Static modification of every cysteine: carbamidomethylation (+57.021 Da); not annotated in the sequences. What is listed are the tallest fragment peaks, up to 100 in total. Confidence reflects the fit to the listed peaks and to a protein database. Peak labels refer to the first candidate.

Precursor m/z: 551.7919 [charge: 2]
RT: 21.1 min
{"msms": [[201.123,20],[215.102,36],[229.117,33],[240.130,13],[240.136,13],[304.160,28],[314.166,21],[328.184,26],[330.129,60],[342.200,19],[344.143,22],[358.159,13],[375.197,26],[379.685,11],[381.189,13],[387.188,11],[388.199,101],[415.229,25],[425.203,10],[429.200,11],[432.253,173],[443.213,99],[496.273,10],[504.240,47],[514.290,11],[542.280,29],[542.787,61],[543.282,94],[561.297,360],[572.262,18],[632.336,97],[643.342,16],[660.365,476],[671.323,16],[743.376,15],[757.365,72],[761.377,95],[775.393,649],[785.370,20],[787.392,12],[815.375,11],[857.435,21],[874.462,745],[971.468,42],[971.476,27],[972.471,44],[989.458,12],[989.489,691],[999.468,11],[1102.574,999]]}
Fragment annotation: prec = 1102.574, y7 = 874.462, y8 = 989.489, y6 = 775.393, y5 = 660.365, y4 = 561.297, y3 = 432.253, y6++ = 388.199, b4 = 443.213, prec-H2O++ = 542.787, int(DVD) = 330.129, int(DV) = 215.102, b2 = 229.117, b5 = 542.280, y2 = 304.160, y8-H2O = 971.476, b3 = 328.184, y3-NH3 = 415.229, int(DVE) = 344.143, y7-NH3 = 857.435, a2 = 201.123, b6 = 671.323, y5-NH3 = 643.342, int(EKE) = 387.188, int(DVDV) = 429.200, y6-NH3++ = 379.685, b4-H2O = 425.203
Sequence: LDVDVEKER (0.99)
Mods: none | Chemical formula: C46H79N13O18 | Precursor error: +2.4 ppm | Share of listed intensity explained: 87% | Cleavages seen: 7 of 8 | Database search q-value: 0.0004 | Species: Caulobacter vibrioides | Observed mass: 1101.569 Da

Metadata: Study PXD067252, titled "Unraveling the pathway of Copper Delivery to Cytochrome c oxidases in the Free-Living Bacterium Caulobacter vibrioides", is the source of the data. The analysed material came from Caulobacter vibrioides NA1000. Recorded for this sample: strain: NA1000; material: whole cells. Proteolysis: trypsin. Spectra were acquired on timsTOF Pro.